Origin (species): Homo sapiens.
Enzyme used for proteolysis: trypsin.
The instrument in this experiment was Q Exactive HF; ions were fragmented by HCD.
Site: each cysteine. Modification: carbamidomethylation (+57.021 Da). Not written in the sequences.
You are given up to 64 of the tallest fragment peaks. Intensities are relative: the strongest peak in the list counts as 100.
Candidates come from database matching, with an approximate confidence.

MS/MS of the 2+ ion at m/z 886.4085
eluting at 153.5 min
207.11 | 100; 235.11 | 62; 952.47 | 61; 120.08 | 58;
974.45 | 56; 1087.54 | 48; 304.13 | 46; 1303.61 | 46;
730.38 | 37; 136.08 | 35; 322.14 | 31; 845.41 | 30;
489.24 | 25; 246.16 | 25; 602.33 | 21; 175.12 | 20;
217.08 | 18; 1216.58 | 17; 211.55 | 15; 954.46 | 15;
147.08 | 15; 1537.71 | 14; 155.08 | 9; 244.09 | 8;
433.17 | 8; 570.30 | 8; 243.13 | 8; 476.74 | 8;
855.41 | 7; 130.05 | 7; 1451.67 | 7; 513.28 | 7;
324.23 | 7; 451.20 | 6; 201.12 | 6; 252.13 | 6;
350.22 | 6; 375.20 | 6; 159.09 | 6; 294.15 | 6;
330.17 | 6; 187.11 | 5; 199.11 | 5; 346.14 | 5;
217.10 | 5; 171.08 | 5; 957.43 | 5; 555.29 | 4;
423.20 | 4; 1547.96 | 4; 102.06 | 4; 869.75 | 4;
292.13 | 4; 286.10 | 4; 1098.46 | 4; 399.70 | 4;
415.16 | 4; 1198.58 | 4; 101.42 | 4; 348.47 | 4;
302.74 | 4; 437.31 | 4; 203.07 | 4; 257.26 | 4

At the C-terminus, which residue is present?
Arginine, i.e. R.

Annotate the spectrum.
175.12 (y1), 246.16 (y2), 375.20 (y3), 489.24 (y4), 602.33 (y5), 730.38 (y6), 845.41 (y7), 974.45 (y8), 1087.54 (y9), 1216.58 (y10), 1303.61 (y11), 1537.71 (y13), 235.11 (b2), 322.14 (b3), 957.43 (y8-NH3), 1198.58 (y10-H2O), 217.10 (b2-H2O), 304.13 (b3-H2O), 451.20 (b4-H2O), 207.11 (a2), 294.15 (a3), 217.08 (int(SE)), 243.13 (int(EL)), 244.09 (int(DQ)), 330.17 (int(SEL)), 102.06 (imm(E)), 120.08 (imm(F))

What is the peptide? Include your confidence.
- SFSFSELEDQLNEAR (prob. 0.99)